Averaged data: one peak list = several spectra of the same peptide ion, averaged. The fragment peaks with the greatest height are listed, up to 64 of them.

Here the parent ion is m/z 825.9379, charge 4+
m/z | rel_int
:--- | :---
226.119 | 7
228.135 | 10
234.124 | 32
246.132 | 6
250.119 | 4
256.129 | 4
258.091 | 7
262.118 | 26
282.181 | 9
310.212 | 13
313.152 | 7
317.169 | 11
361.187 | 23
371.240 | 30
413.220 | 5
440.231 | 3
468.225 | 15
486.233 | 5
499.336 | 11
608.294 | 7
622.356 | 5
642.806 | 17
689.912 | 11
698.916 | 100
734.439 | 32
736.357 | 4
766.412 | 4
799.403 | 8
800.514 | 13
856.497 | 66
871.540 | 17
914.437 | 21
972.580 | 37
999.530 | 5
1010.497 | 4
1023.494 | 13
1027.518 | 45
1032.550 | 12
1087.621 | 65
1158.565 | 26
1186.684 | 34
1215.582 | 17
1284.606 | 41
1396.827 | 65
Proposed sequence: NFVLSHTDLMGSVSTPFAPIVN[+0.9840]TATSLKPVR
Certainty: confident
Other candidates: none close
Modifications: deamidation on N22; Matched intensity: 88%; Bond coverage: 17 of 30; Protein match: Anaerobic glycerol-3-phosphate dehydrogenase subunit C (glpC, P0A996); Position in protein: 92-122; Residues whose order the peaks leave open: N1-F2, L4-T7, S12-T15, P16-F17, P19-I20, T25-L27, P29-R31
Assigned peaks: 371.24 y3+ | 499.34 y4+ | 800.51 y7+ | 871.54 y8+ | 972.58 y9+ | 1087.62 y10+ | 1186.68 y11+ | 1396.83 y13+ | 698.92 y13++ | 734.44 y14++ | 856.50 y16++ | 262.12 b2+ | 361.19 b3+ | 799.40 b7+ | 914.44 b8+ | 1027.52 b9+ | 1158.57 b10+ | 1215.58 b11+ | 608.29 b11++ | 689.91 y13-H2O++ | 1010.50 b9-NH3+ | 1284.61 b12-H2O+ | 642.81 b12-H2O++ | 736.36 b14-NH3++ | 234.12 a2+ | 999.53 a9+ | 282.18 int. API | 310.21 int. PIV | 413.22 int. PFAP

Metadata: The sample was sourced from Escherichia coli. MS/MS fragmentation: HCD.